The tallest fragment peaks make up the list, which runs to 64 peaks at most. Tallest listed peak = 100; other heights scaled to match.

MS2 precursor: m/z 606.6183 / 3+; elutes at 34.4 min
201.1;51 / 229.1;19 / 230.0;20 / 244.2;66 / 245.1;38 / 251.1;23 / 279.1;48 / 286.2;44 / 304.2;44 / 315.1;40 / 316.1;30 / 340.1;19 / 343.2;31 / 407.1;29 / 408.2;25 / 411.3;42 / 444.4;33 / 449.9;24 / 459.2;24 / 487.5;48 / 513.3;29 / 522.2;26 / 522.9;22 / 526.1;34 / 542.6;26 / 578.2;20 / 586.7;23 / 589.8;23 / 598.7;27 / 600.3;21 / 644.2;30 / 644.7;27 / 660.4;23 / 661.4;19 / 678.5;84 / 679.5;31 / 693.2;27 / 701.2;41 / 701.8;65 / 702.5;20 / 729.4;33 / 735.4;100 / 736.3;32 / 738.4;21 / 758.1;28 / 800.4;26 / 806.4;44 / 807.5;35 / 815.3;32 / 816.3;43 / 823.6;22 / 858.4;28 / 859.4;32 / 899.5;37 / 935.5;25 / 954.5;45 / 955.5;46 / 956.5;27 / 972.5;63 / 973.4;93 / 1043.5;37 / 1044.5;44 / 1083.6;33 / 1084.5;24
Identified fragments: 244.2 = y2; 701.8 = y13^2+; 972.5 = y9; 304.2 = b3; 315.1 = y3; 1043.5 = y10; 815.3 = y15^2+; 644.2 = y12^2+; 513.3 = y10-H2O^2+ or b5-H2O; 758.1 = y14^2+; 800.4 = y7; 522.2 = y10^2+; 586.7 = y11^2+
Assignment: TSDLNDEAGDDIKEAPK
Match confidence: 0.99
Mods: none; Elemental formula: C74H120N20O33; Theoretical neutral mass: 1816.8327 Da; Matched intensity: 22%; Cleavages seen: 10 of 16; Observed mass: 1816.833 Da; Peptide ends: one end was not made by the enzyme; Residues whose order the peaks leave open: T1-S2, G9-D10, D11-E14, P16-K17

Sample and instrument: organism=Arabidopsis thaliana. Conditions of this sample: genotype: DCS5 overexpression (YFP tag); treatment: immunoprecipitation bait DCS5 (YFP tag). The enzyme used for digestion was trypsin. Tandem mass spectra were obtained on Orbitrap Fusion by means of HCD fragmentation. Fragments were measured at unit resolution, so match them within 0.5 m/z.